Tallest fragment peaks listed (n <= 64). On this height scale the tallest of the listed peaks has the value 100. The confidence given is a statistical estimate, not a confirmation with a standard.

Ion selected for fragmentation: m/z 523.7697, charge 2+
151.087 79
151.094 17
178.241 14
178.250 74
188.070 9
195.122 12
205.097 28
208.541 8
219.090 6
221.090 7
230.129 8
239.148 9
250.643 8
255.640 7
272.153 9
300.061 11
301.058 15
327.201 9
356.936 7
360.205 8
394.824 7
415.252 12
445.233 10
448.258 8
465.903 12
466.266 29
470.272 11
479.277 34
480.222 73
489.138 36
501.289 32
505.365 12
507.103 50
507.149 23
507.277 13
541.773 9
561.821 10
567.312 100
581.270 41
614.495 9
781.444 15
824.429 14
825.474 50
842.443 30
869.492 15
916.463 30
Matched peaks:
  205.097 y1+
  480.222 y3+
  581.270 y4+
  466.266 b5+
  567.312 b6+
  842.443 b8+
  448.258 b5-H2O+
  824.429 b8-H2O+
Hits:
  GTPPLTFQW, probability 0.90
PTMs: none
Molecular formula: C51H71N11O13
Share of listed intensity explained: 31%
Bonds covered: 3 of 8
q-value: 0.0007
Source protein: Basement membrane-specific heparan sulfate proteoglycan core protein (HSPG2, P98160)
Taxon: Homo sapiens
Residues the ladder does not order: G1-L5, F7-Q8

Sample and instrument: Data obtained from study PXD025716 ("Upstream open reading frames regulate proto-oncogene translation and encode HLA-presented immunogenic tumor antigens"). The sample comes from Homo sapiens. Sample conditions: material: CD34-enriched hematopoietic progenitor cells from mobilized blood; clinical group: benign (no hematological malignancy); extract: HLA class I peptides (W6/32 immunoaffinity); method: nano-LC-MS/MS, Orbitrap Fusion Lumos, CID, positive. Protease: none. These are CID spectra.